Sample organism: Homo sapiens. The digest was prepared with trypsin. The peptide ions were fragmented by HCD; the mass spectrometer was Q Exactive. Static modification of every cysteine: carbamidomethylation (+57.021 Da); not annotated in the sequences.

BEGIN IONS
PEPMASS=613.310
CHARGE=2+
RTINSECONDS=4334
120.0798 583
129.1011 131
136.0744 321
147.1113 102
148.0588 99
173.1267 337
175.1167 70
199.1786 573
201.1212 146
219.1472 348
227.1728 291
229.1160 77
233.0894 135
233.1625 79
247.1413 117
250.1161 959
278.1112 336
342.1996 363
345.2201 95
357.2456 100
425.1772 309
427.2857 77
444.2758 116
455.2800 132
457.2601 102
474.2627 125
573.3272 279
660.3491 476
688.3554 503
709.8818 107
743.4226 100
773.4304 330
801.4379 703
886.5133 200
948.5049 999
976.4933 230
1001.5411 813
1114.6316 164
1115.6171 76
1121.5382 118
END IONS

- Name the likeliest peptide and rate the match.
  NYFLDVELGR
Probability correct: 99%

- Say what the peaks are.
  175.1167 y1 | 345.2201 y3 | 474.2627 y4 | 573.3272 y5 | 688.3554 y6 | 801.4379 y7 | 948.5049 y8 | 278.1112 b2 | 425.1772 b3 | 250.1161 a2 | 201.1212 int LD-CO | 229.1160 int LD | 342.1996 int VEL | 120.0798 Imm-F | 136.0744 Imm-Y

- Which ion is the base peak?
  mz=948.5049; ion=y8; description=the last 8 residues (FLDVELGR), charge 1+

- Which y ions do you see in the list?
  y1, y3, y4, y5, y6, y7 and y8.